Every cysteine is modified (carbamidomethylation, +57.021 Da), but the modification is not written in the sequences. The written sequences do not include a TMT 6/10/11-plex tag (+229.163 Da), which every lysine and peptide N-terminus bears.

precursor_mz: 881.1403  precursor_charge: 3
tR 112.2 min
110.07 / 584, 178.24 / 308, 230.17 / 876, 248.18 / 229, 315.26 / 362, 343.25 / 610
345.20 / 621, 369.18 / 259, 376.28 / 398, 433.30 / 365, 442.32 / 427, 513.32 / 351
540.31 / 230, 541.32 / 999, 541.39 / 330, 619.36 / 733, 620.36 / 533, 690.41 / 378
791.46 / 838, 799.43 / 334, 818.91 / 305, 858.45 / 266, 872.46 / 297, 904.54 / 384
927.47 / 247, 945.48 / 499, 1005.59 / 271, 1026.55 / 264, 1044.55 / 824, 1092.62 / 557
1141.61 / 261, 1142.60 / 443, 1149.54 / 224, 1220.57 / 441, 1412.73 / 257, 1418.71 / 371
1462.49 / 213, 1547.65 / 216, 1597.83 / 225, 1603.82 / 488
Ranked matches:
* DPVPGYSVPAAEHSTITAWGK | 0.99
Modifications: only the fixed ones
Intensity explained: 62%
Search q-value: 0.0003
Species: Felis catus
Neutral mass: 2640.399 Da
Order taken from the database: P2-V3, P4-Y6, A10-E12, A18-W19
Identified fragments:
mz,ion
110.07,immonium H
230.17,cleaved tag
345.20,b(1)
369.18,int. PAAE
376.28,y(1)
433.30,y(2)
513.32,a(3)
541.32,b(3)
620.36,b(4)-H2O
690.41,y(4)
791.46,y(5)
799.43,y(13) 2+
818.91,b(14) 2+
858.45,b(6)
904.54,y(6)
927.47,b(7)-H2O
945.48,b(7)
1005.59,y(7)
1044.55,b(8)
1092.62,y(8)
1141.61,b(9)
1412.73,b(12)

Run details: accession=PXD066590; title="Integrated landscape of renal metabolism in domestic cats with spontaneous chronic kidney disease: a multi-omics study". Sample organism: Felis catus. Conditions of this sample: material: kidney medulla. Peptides were generated by digestion with trypsin. Acquisition was done on Orbitrap Fusion Lumos.